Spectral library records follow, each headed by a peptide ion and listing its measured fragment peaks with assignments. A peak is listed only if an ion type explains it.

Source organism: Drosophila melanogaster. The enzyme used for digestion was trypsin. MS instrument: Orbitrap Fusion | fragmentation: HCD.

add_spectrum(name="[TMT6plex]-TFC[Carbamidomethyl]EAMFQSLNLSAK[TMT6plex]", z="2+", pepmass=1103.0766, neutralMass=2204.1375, msms=[(120.081, 0.47, "Imm-F"), (230.170, 1.00, "tag ion"), (331.218, 0.37, "b1"), (376.276, 0.22, "y1"), (447.313, 0.25, "y2"), (534.345, 0.39, "y3"), (739.365, 0.23, "a4"), (767.359, 0.34, "b4"), (838.396, 0.64, "b5"), (969.439, 0.36, "b6"), (1116.508, 0.26, "b7")])
Assignment confidence: confident